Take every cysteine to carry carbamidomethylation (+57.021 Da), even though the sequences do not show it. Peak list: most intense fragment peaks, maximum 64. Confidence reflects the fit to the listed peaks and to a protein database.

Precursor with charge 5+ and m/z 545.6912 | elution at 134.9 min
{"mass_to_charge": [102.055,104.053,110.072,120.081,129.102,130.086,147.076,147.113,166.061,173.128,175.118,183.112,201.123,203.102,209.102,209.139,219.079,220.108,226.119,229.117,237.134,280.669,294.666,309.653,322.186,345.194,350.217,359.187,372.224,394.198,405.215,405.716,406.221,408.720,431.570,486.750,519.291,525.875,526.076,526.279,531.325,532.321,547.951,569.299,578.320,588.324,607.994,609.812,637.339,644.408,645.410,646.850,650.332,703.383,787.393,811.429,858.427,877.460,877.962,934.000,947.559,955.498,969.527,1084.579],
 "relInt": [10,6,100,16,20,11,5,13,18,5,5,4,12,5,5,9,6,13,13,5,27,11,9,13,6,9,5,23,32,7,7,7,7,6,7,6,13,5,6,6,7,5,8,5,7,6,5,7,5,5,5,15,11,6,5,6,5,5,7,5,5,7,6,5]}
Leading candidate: VHITHEVSSLDTLHALIAHMFPQK
Estimated probability: 99%
Modifications: none; Theoretical neutral mass: 2723.4217 Da; Precursor mass error: -0.8 ppm; Cleavages seen: 18 of 23; Organism: Mus musculus; Order not fixed by the main ion series: T4-H5, S9-L10, T12-L13, A15-L16, P22-Q23
Fragment ions:
102.055  imm(E)
104.053  imm(M)
110.072  imm(H)
120.081  imm(F)
129.102  y(1)-H2O+
130.086  y(1)-NH3+
147.113  y(1)+
173.128  int SL-CO
183.112  int SL-H2O
201.123  int SL
209.102  int HA
209.139  a(2)+
226.119  int PQ
229.117  int EV
237.134  b(2)+
294.666  b(5)++
322.186  int LHA
350.217  b(3)+
359.187  b(6)++
372.224  y(3)+
394.198  y(6)++
408.720  b(7)++
431.570  y(11)+++
486.750  b(9)-H2O++
519.291  y(4)+
525.875  y(23)^5
526.076  y(23)^5 13C
526.279  y(23)^5 13C2
578.320  y(10)++
588.324  b(5)+
607.994  y(16)+++
609.812  b(11)++
646.850  y(11)++
650.332  y(5)+
787.393  y(6)+
811.429  y(14)++
858.427  y(7)+
877.460  b(16)++
877.962  b(16)++ 13C
934.000  b(17)++
969.527  b(18)++

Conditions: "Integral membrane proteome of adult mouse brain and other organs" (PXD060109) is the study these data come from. Source species: Mus musculus. Proteins were digested with trypsin.